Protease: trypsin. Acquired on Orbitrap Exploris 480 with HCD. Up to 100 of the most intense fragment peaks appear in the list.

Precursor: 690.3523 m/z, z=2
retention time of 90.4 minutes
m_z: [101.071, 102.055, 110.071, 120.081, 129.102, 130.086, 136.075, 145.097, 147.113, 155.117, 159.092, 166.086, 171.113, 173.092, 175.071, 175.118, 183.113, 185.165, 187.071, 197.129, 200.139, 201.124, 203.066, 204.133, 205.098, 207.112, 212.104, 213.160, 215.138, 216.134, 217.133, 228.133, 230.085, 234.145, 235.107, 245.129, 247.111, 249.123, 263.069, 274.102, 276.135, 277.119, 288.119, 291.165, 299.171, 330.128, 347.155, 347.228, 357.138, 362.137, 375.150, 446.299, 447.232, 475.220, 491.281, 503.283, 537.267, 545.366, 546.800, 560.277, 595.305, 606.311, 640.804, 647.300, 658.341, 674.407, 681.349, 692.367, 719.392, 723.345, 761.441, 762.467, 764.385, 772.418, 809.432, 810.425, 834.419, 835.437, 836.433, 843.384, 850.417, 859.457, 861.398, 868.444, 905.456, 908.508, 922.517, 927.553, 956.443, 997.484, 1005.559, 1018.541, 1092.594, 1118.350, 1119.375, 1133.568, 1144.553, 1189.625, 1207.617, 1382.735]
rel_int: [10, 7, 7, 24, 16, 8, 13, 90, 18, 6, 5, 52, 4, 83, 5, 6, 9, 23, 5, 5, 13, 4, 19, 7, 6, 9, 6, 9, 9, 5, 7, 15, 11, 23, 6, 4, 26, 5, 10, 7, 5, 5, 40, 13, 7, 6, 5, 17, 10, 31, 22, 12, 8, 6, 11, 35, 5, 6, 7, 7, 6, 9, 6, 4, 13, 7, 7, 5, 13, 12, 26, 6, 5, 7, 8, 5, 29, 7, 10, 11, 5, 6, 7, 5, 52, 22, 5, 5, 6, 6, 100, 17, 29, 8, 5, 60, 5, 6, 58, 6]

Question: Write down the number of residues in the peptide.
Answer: 13 residues.

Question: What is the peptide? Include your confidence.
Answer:
1. TADSPFSEVVLSK, 99%

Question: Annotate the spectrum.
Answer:
102.06 immonium E
120.08 immonium F
129.10 y1-H2O+
130.09 y1-NH3+
145.10 a2+
147.11 y1+
173.09 b2+
175.07 int DS-CO
183.11 int LS-H2O
185.17 int VL-CO
187.07 int AD
201.12 int LS
203.07 int DS
207.11 int FS-CO
213.16 int VL
216.13 y2-H2O+
217.13 int PF-CO
234.15 y2+
235.11 int FS
245.13 int PF
274.10 int ADS
288.12 b3+
347.16 a4+
347.23 y3+
357.14 b4-H2O+
375.15 b4+
446.30 y4+
503.28 y9++
545.37 y5+
546.80 y10++
595.31 y11-H2O++
674.41 y6+
681.35 precursor-H2O++
761.44 y7+
908.51 y8+
1005.56 y9+
1092.59 y10+
1207.62 y11+
Probable co-eluting peptide: VM[Oxidation]DLADLDSLSGK (2+), giving y2+ 204.13, b2+ 247.11, y3+ 291.17, b3+ 362.14, b4+ 475.22, y5+ 491.28, y6+ 606.31, y7+ 719.39, y8+ 834.42, y9+ 905.46, y10+ 1018.54, y11+ 1133.57